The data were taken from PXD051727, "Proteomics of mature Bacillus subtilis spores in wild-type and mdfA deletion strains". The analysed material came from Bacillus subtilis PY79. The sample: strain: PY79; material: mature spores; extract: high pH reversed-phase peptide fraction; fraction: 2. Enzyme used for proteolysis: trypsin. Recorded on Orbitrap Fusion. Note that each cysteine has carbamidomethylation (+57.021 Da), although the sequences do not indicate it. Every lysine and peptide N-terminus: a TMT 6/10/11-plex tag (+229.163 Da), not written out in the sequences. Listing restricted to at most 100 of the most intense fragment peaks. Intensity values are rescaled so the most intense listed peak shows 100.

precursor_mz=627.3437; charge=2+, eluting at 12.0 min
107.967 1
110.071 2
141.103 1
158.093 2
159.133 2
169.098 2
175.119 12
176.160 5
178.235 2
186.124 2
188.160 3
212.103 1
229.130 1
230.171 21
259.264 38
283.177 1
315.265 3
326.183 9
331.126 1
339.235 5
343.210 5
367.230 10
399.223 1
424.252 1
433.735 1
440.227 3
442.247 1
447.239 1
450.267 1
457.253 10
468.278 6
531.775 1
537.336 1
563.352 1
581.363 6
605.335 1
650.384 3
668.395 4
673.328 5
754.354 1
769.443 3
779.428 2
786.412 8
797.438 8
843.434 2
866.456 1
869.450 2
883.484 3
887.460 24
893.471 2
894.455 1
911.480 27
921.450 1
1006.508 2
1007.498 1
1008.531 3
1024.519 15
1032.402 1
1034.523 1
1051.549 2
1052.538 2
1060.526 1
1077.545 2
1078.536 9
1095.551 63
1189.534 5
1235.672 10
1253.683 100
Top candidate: HTLSENPAR (confidence 99%)
Formula: C50[13C]4H89N16[15N]O17
Calculated monoisotopic mass: 1252.6727 Da
Explained intensity: 61%
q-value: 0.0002
Protein: Probable NADH-dependent butanol dehydrogenase 1 (yugJ, O05239)
Taxon: Bacillus subtilis
Precursor neutral mass: 1252.673 Da
Matched peaks: immonium H = 110.07, y1-NH3+ = 158.09, y1+ = 175.12, y4++ = 229.13, intact tag = 230.17, y3-NH3+ = 326.18, internal SEN = 331.13, a1+ = 339.24, y3+ = 343.21, b1+ = 367.23, b5++ = 399.22, y4-NH3+ = 440.23, b6-H2O++ = 447.24, b2-H2O+ = 450.27, y4+ = 457.25, b2+ = 468.28, b8-NH3++ = 531.78, b3-H2O+ = 563.35, b3+ = 581.36, b4-H2O+ = 650.38, b4+ = 668.40, y6+ = 673.33, a5+ = 769.44, b5-H2O+ = 779.43, y7+ = 786.41, b5+ = 797.44, y8-H2O+ = 869.45, a6+ = 883.48, y8+ = 887.46, b6-H2O+ = 893.47, b6-NH3+ = 894.46, b6+ = 911.48, b7+ = 1008.53, parent+ = 1253.68